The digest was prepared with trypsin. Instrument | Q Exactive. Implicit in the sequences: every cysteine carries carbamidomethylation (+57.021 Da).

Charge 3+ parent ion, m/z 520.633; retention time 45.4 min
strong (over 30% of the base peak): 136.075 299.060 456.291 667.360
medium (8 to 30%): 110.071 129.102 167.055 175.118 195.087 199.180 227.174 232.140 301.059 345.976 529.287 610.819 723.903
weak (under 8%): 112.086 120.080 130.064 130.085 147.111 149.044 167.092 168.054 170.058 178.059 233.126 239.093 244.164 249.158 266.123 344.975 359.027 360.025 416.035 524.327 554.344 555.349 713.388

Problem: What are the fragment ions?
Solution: 175.118 y1 +R, 232.140 y2 +G, 713.388 y7, 529.287 y10^2 +TSR, 610.819 y11^2 +Y, 667.360 y12^2 +L, 723.903 y13^2 +L, 227.174 b2 +IL, 199.180 a2, 112.086 imm(R-NH3), 136.075 imm(Y)

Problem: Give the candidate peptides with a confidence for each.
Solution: ILLYTSRPIAAEGR
Probability correct: 0.99

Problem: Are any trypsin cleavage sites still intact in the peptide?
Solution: No, none.